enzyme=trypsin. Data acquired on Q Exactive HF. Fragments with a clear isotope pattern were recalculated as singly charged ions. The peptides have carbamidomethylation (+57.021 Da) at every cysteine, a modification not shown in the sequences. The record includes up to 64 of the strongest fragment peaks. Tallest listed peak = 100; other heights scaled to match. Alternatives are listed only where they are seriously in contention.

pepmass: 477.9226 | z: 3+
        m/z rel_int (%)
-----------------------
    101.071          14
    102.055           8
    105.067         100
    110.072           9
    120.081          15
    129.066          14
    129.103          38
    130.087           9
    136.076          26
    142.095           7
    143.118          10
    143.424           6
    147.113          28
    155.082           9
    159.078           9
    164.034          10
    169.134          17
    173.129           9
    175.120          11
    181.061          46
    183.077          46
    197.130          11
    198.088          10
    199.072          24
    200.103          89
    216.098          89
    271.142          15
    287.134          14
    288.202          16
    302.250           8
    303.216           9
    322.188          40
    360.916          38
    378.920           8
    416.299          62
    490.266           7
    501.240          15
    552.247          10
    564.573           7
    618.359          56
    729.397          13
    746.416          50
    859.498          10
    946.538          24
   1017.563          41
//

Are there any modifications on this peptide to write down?
No, none.

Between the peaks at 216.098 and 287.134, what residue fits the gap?
The distance between the peaks is 71.036, which fits the residue mass of alanine (A), 71.037.

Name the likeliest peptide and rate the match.
SQAQASLQSDLRK
Probability correct: 0.99

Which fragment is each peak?
216.098: b2 | 416.299: y3 | 618.359: y5 | 746.416: y6 | 1017.563: y9 | 129.103: y1-H2O | 147.113: y1 | 199.072: b2-NH3 | 946.538: y8 | 271.142: int(AQA) | 101.071: imm. Q | 287.134: b3 | 729.397: y6-NH3 | 859.498: y7 | 198.088: b2-H2O | 130.087: y1-NH3 | 303.216: y2

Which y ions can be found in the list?
y1, y2, y3, y5, y6, y7, y8 and y9.

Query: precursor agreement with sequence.
Theoretical m/z = 477.9232, thus error = -1.2 ppm.